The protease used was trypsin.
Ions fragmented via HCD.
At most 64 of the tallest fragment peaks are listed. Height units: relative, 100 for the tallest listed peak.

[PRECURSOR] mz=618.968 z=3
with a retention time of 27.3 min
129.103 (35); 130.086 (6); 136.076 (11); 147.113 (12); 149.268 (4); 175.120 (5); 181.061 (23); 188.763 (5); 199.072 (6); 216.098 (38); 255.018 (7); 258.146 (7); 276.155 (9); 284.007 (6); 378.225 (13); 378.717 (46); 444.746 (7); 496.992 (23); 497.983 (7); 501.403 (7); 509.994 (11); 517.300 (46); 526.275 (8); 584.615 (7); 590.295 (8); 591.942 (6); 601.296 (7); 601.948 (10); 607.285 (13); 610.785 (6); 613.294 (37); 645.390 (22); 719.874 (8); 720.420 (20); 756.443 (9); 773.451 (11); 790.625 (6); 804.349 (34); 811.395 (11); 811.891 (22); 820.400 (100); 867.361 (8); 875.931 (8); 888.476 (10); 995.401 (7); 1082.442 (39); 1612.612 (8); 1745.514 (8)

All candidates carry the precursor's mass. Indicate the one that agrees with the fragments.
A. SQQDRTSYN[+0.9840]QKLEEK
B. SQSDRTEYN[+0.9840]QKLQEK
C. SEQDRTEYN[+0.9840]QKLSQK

B, that is, SQSDRTEYN[+0.9840]QKLQEK.

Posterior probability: 99%
Fragment matches: 147.113 [y1]; 276.155 [y2]; 517.300 [y4]; 645.390 [y5]; 773.451 [y6]; 888.476 [y7]; 444.746 [y7(2+)]; 526.275 [y8(2+)]; 820.400 [y13(2+)]; 216.098 [b2]; 804.349 [b7]; 1082.442 [b9]; 129.103 [y1-18]; 130.086 [y1-17]; 258.146 [y2-18]; 378.225 [y6-18(2+)]; 378.717 [y6-17(2+)]; 811.395 [y13-18(2+)]; 811.891 [y13-17(2+)]; 199.072 [b2-17]; 613.294 [p-17(3+)]; 136.076 [immonium Y]